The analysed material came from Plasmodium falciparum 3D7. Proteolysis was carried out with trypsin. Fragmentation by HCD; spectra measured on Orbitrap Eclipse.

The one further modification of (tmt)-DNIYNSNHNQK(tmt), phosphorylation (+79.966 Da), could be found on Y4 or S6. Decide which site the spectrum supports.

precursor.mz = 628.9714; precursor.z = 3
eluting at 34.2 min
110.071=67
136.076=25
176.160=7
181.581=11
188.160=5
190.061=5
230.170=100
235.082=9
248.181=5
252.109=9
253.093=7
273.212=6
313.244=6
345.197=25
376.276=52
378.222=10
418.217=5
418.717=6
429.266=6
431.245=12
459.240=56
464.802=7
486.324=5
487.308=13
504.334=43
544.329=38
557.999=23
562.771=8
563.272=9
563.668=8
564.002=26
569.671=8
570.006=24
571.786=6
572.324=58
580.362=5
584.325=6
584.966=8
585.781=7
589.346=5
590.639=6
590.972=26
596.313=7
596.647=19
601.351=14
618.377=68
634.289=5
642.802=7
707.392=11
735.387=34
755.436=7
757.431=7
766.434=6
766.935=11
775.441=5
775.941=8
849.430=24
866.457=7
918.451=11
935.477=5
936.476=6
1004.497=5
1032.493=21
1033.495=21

The modified site is S6, giving (tmt)-DNIYNS(ph)NHNQK(tmt). Evidence: b4 at 735.387 and b5 at 849.430. Fits S6. Does not fit Y4.

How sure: high, 99%
Peak assignments: H immonium 110.071, Y immonium 136.076, tag ion 230.170, internal NH 252.109, b1 345.197, y1 376.276, y4++ 378.222, a2 431.245, b2 459.240, y2-H2O 486.324, y2-NH3 487.308, y2 504.334, a3 544.329, b3 572.324, precursor-H3PO4+++ 596.313, y3-NH3 601.351, y3 618.377, a4 707.392, b4 735.387, y4 755.436, b5 849.430, b6-H3PO4 918.451, b7-H3PO4 1032.493, b7-H3PO4 M+1 1033.495